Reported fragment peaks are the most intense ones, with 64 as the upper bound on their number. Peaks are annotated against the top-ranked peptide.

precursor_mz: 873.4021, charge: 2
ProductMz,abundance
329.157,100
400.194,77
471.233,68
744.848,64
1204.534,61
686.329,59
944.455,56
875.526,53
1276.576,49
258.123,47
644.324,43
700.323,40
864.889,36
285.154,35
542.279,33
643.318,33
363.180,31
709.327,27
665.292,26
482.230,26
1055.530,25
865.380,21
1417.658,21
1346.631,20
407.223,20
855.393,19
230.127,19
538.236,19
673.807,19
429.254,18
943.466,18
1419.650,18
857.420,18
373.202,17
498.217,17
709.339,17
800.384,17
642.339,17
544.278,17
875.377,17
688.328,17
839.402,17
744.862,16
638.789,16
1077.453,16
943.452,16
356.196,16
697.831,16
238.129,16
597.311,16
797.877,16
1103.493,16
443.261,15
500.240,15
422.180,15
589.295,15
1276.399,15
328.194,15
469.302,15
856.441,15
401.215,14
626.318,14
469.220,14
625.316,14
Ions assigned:
ion	m/z
a2	230.13
b2	258.12
int(AAAA)	285.15
b3	329.16
y3	363.18
b4	400.19
b5	471.23
y4-H2O	482.23
y4	500.24
int(VWHD)	538.24
b6	542.28
b7-H2O	625.32
b7	643.32
y12-NH3²⁺	665.29
y12²⁺	673.81
y5	686.33
y13-H2O²⁺	700.32
y13²⁺	709.33
y14²⁺	744.85
y7-NH3	839.40
y7	856.44
precursor-NH3²⁺	864.89
y8	943.47
y9	1103.49
y10	1204.53
y12	1346.63
y13	1417.66
ID: AWAAAATC[Carbamidomethyl]SAVWHDTK
Probability: 99%
Bond coverage: 11 of 15
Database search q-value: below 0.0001
Protein: F-box/LRR-repeat protein 8 (FBXL8, Q96CD0)
Residues: 34-49
Organism: Homo sapiens
Neutral mass: 1744.790 Da

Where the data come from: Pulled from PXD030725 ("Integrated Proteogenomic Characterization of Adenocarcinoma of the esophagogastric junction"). organism=Homo sapiens. The proteins had been digested by trypsin. Spectra were acquired on autoflex.